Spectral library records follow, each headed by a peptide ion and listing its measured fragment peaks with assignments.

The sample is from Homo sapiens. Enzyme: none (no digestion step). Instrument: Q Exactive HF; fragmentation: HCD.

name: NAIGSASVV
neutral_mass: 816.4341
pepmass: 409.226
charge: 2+
mass_to_charge: [57.071,58.860,60.045,69.071,70.066,70.102,71.086,71.137,72.079,72.080,72.082,74.061,78.298,83.086,84.045,84.082,86.097,87.056,89.061,90.368,101.072,102.056,104.071,110.072,110.330,111.302,115.087,116.071,118.087,120.081,122.308,127.459,129.103,131.071,132.102,136.076,138.161,141.066,141.103,145.061,146.155,149.254,149.713,157.134,158.093,159.077,159.755,173.129,179.334,181.696,186.087,195.113,195.481,201.124,211.739,217.155,229.002,240.135,247.012,251.718,258.145,271.028,283.142,285.120,292.146,295.141,299.172,301.153,301.169,311.171,339.144,354.178,356.193,362.824,362.948,363.201,373.236,380.793,384.190,385.779,390.818,391.089,391.192,399.732,425.216,443.227,456.275,467.741,469.243,479.224,538.265,566.261,583.285]
intensity: [2,2,4,2,8,2,2,2,2,2,100,3,2,2,4,8,53,4,2,2,3,4,3,6,2,2,2,2,67,10,2,2,11,2,12,4,2,3,2,3,2,2,2,3,11,2,2,4,2,2,14,2,2,2,16,7,14,6,2,2,2,12,2,3,3,3,22,2,4,2,2,5,5,3,2,2,2,3,2,3,6,3,3,3,3,3,11,3,3,3,2,3,5]
ann: [null,null,"immonium S",null,null,null,null,null,null,null,"immonium V",null,null,null,null,null,"immonium L/I","a1",null,null,null,null,null,null,null,null,null,null,"y1",null,null,null,null,null,null,null,null,"internal SA-H2O",null,"internal GS",null,null,null,null,"a2","internal SA",null,null,null,null,"b2",null,null,null,null,"y2",null,"internal IGS-H2O",null,null,"internal IGS",null,null,null,null,null,"b3",null,null,null,null,null,"b4",null,null,null,null,null,null,null,null,null,null,null,"b5-H2O","b5",null,null,null,null,null,null,"b7-H2O"]
ID confidence: 0.98

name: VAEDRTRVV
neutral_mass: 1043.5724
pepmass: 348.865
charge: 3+
mass_to_charge: [73.085,84.045,84.081,86.097,102.055,110.072,116.071,118.087,120.081,129.103,132.102,136.062,136.076,143.118,155.082,171.113,173.093,189.087,201.087,208.883,211.584,211.598,213.124,226.894,236.879,252.873,254.869,254.892,262.000,266.172,272.880,272.982,303.077,304.941,312.154,313.685,315.707,322.952,323.686,330.850,331.084,356.672,365.186,373.220,374.191,388.207,406.208,423.726,428.735,429.228,437.742,455.743,464.747,472.763,473.260,474.304,529.310,712.338,728.405,811.407]
intensity: [1,1,4,6,2,1,1,2,2,5,1,1,2,7,1,3,4,1,3,1,1,2,1,1,7,2,22,2,1,2,2,2,1,8,1,3,11,2,4,4,1,2,4,17,4,5,1,26,2,2,16,1,2,1,100,2,1,1,4,1]
ann: [null,"immonium E-H2O",null,null,"immonium E",null,null,"y1",null,null,null,null,null,"a2",null,"b2","internal AE-CO",null,"internal AE",null,null,null,null,null,null,null,null,null,null,null,null,null,null,null,null,null,"y5²⁺",null,null,null,null,null,null,"y6²⁺",null,null,"b7-NH3²⁺",null,"y7-H2O²⁺","y7-NH3²⁺","y7²⁺","b8-NH3²⁺","y8-NH3²⁺",null,"y8²⁺","y4",null,null,"y6-NH3","b7-NH3"]
ID confidence: 0.99

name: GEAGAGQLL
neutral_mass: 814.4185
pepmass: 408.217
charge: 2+
mass_to_charge: [60.045,67.708,70.066,72.082,74.061,84.045,84.082,86.097,89.060,90.056,99.045,101.071,102.056,110.072,116.071,120.081,124.040,129.066,129.103,132.102,136.076,141.066,155.081,159.077,166.086,169.062,173.129,186.088,187.062,187.072,197.129,200.103,201.088,201.123,203.114,211.644,211.656,212.103,213.088,215.140,225.124,229.130,242.150,243.134,245.187,249.160,250.916,254.150,257.125,258.109,267.123,269.858,274.151,283.140,288.029,295.166,297.119,299.172,301.162,311.136,314.146,315.131,320.645,325.187,340.162,347.025,349.922,351.128,353.183,355.236,358.174,362.235,362.824,368.157,371.906,379.791,380.061,382.074,382.209,385.182,386.167,389.915,403.895,410.204,424.222,425.179,426.163,434.991,443.189,453.246,460.217,480.258,481.239,496.367,498.269,535.227,536.211,553.239,571.246,715.242]
intensity: [2,2,6,6,1,8,5,100,3,1,2,6,4,3,2,8,2,4,8,43,5,13,1,20,3,1,2,13,2,29,4,2,1,1,2,8,2,2,2,4,1,1,2,2,11,6,1,2,7,8,2,2,4,1,2,1,2,3,3,2,4,3,1,2,3,1,2,1,2,2,3,1,2,5,2,5,1,1,2,5,5,6,1,2,2,2,2,1,3,3,5,1,2,2,2,1,3,4,3,1]
ann: [null,null,null,null,null,"immonium E-H2O",null,"immonium L/I",null,null,null,"immonium Q","immonium E",null,null,null,null,"internal AG",null,"y1",null,null,null,"a2",null,"b2-H2O",null,"internal GQ",null,"b2",null,"internal AGA","internal EA",null,null,null,null,null,null,null,null,null,"internal QL",null,"y2",null,null,null,"internal AGQ","b3",null,null,null,null,null,null,"b4-H2O","internal GQL",null,null,"internal GAGQ","b4",null,null,null,null,null,null,null,"y3-H2O","a5",null,null,"b5-H2O",null,null,null,null,null,null,"b5",null,null,null,null,"b6-H2O",null,null,"b6",null,null,null,null,null,null,null,null,"b7-H2O","b7",null]
ID confidence: 0.98

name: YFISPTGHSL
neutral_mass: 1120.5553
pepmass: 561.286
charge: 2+
mass_to_charge: [84.045,84.081,86.097,87.056,88.040,89.060,101.072,102.056,110.072,116.071,120.081,129.103,132.102,133.086,136.076,140.325,143.118,155.070,155.082,157.134,169.134,173.081,173.092,173.129,177.112,183.113,185.093,186.124,187.145,195.088,197.129,200.140,201.087,201.124,211.680,211.693,215.140,217.082,219.135,225.099,228.135,229.119,233.165,237.135,238.123,240.135,243.135,244.093,254.162,261.160,273.156,283.145,297.156,301.165,306.162,311.140,324.130,338.183,348.192,356.194,365.193,378.177,379.208,393.188,395.204,396.236,413.214,414.246,424.224,452.225,460.712,462.210,480.222,484.288,496.253,498.230,501.020,511.256,514.264,516.042,543.304,544.293,549.242,565.311,567.252,575.295,583.357,593.305,611.316,642.252,662.327,680.338,698.348,714.418,747.418,761.363,793.420,811.432,895.400,958.503]
intensity: [2,5,29,2,2,7,2,5,4,3,30,7,6,9,69,1,1,4,2,2,1,2,9,5,3,1,1,1,2,4,2,5,3,10,2,5,2,2,2,2,3,3,7,2,2,2,5,2,4,3,3,100,1,2,10,53,2,4,2,10,3,2,3,8,3,2,9,4,3,4,1,9,11,2,2,2,2,3,5,2,2,5,2,3,5,3,2,13,38,2,3,13,37,5,1,2,7,21,2,4]
ann: [null,null,"immonium L/I",null,null,null,null,null,"immonium H",null,"immonium F",null,"y1",null,"immonium Y",null,null,null,null,null,null,null,null,null,null,null,"internal SP",null,null,"internal GH",null,null,null,"y2-H2O",null,null,null,null,"y2","internal HS",null,null,"internal FI-CO",null,null,null,null,null,null,"internal FI",null,"a2","y6-H2O²⁺",null,"y6²⁺","b2",null,"y3-H2O","internal FIS","y3",null,null,null,"internal PTGH","y4-H2O",null,"y4",null,"b3","b8²⁺",null,null,"internal PTGHS",null,"y5-H2O",null,null,"b4","y5",null,null,null,null,null,null,null,null,"y6-H2O","y6",null,null,"y7-H2O","y7",null,null,null,"y8-H2O","y8",null,"y9"]
ID confidence: 0.99

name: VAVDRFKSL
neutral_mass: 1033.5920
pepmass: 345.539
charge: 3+
mass_to_charge: [72.082,84.082,86.097,89.060,98.985,110.072,129.103,132.102,133.086,143.118,167.086,171.113,173.129,174.993,176.990,201.124,219.134,251.000,252.997,283.097,297.067,315.076,325.704,327.809,328.205,331.158,367.204,376.209,384.712,393.717,402.723,411.728,432.273,432.751,442.242,459.265,468.270,547.299,552.240,589.310,606.338,646.367,717.405,748.400,751.409,765.427,822.448]
intensity: [40,2,10,2,3,12,4,5,3,19,100,7,3,4,2,3,9,1,3,1,1,1,2,2,4,1,2,2,2,1,5,4,2,6,2,1,8,5,1,1,2,3,9,1,2,6,2]
ann: ["immonium V","immonium K-NH3","immonium L/I",null,null,null,null,"y1",null,"a2",null,"b2",null,null,null,"y2-H2O","y2",null,null,null,null,null,"y5²⁺",null,null,null,null,null,null,null,null,null,"internal RFK","y7²⁺","internal AVDR","y8-H2O²⁺","y8²⁺","internal DRFK",null,null,null,null,null,"y6-NH3",null,"y6",null]
ID confidence: 0.99

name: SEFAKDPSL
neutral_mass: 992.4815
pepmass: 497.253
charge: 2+
mass_to_charge: [70.030,70.066,72.082,84.046,84.082,86.098,86.101,87.056,102.056,105.067,110.072,116.072,120.082,126.056,129.103,132.103,144.067,153.067,154.051,157.098,170.046,171.078,172.062,173.130,185.093,189.088,191.119,199.073,199.109,200.141,201.125,203.104,212.298,213.088,217.084,219.115,219.135,226.120,231.114,244.131,249.125,272.126,297.158,298.178,300.121,301.155,302.351,309.668,315.169,316.189,319.131,329.196,341.186,343.164,347.210,359.688,364.153,373.686,413.207,428.217,431.216,435.192,444.227,445.986,462.238,462.276,499.256,503.780,541.301,548.290,548.627,555.304,559.315,573.271,612.341,628.314,630.350,646.325,660.304,664.340,678.315,757.360,777.419,844.392,862.402]
intensity: [1,16,2,2,7,34,1,3,6,2,7,1,45,17,29,27,4,2,25,1,1,23,4,2,8,100,5,2,2,6,3,2,4,4,70,3,8,3,2,5,1,2,2,2,4,2,1,1,7,28,1,1,1,2,6,1,6,1,1,2,11,2,4,1,41,1,1,1,1,4,1,1,10,1,2,2,15,5,1,1,6,1,15,1,1]
ann: [null,"immonium P",null,"immonium E-H2O","immonium K-NH3","immonium L/I",null,null,"immonium E",null,null,null,"immonium F",null,null,"y1",null,null,null,"internal PS-CO",null,null,null,null,"internal PS","a2","internal FA-CO","b2-H2O",null,"internal AK","y2-H2O",null,null,"internal DP","b2","internal FA","y2",null,null,"internal KD",null,null,null,"y3-H2O","internal DPS",null,null,null,"internal AKD","y3",null,null,"internal KDP",null,"internal FAK",null,"b3",null,"y4-H2O","internal KDPS","y4","b4",null,null,"internal FAKD",null,null,null,"y5-H2O",null,null,null,"y5",null,"y6-H2O",null,"y6",null,"b6-H2O",null,"b6","b7-H2O","y7","b8-H2O","b8"]
ID confidence: 0.99